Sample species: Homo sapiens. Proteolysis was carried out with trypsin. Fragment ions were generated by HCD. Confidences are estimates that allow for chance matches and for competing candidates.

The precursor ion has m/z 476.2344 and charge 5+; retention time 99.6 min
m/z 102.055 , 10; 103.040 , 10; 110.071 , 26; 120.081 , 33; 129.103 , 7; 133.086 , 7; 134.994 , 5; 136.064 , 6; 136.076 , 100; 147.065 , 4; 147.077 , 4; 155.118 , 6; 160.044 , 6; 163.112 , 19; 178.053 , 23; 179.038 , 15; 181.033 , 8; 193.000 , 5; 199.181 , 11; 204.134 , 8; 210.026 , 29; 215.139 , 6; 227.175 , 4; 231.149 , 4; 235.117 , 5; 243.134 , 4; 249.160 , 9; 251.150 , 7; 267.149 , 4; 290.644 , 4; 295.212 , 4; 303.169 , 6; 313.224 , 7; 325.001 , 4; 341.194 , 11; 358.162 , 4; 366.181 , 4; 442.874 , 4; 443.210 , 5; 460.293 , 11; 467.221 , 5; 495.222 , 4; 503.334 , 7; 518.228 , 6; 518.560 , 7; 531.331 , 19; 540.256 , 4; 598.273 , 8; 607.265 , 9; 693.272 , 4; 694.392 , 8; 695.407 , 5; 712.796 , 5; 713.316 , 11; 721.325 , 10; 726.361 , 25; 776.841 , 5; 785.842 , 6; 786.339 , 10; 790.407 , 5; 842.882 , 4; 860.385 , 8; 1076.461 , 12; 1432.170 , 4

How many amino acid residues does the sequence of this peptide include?
Length: 20 residues.

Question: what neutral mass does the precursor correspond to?
Result 2376.136 Da; calc: (m/z − 1.00728) × 5.

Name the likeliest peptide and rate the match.
KLAFAYLEDLHSEFDEQHGK (0.99)

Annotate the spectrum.
y2 204.134 | y3 341.194 | y6 713.316 | y7 860.385 | y8++ 495.222 | y9 1076.461 | y10++ 607.265 | y11+++ 442.874 | y12++ 721.325 | y13++ 785.842 | b3 313.224 | b4 460.293 | b5 531.331 | b6 694.392 | y1-H2O 129.103 | y5-H2O++ 290.644 | y13-H2O++ 776.841 | b3-H2O 295.212 | a5 503.334 | int(LE-CO) 215.139 | int(LE) 243.134 | int(LH) 251.150 | int(LED) 358.162 | imm(E) 102.055 | imm(H) 110.071 | imm(F) 120.081 | imm(Y) 136.076 | y11+++ isotope 443.210 | y13++ isotope 786.339

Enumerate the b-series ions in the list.
b3, b4, b5 and b6.